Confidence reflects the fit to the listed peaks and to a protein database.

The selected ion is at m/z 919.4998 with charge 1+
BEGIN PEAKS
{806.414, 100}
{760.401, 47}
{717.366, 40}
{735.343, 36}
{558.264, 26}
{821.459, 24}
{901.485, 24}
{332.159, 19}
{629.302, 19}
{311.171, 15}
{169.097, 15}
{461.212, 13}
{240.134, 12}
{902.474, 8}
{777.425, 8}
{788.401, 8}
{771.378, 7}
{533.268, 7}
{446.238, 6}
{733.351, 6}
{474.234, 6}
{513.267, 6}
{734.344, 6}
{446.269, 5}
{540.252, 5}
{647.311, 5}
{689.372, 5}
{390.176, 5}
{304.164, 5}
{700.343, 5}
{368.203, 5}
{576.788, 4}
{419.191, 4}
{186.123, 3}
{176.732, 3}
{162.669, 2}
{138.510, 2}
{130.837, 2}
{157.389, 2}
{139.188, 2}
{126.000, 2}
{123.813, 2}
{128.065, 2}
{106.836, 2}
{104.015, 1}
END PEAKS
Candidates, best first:
1) AAPAYSRAL (confidence 99%)
Mass error: +0.2 ppm
Backbone bonds with an ion: 6 of 8
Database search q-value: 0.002
From protein: Heat shock protein beta-1 (HSPB1, P04792)
Location: 69-77
Organism: Homo sapiens
Order not fixed by the main ion series: S6-R7
Assignments: y4 446.269; y7 777.425; b3 240.134; b4 311.171; b5 474.234; b7 717.366; b8 788.401; y7-17 760.401; b7-17 700.343; b8-17 771.378; a5 446.238; a7 689.372; precursor-18 901.485; precursor-17 902.474; internal PAY 332.159; internal PAYS 419.191

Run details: Sample species: Homo sapiens. Experimental condition: strain: CD4.221 HLA-C*03:03 transfectant; material: B cell line cells; treatment: HIV-1 NL4-3 infection; extract: HLA class I-bound peptides (W6/32 immunoprecipitation). Take into account that no protease digestion was applied to these peptides. Spectra from Orbitrap Fusion Lumos.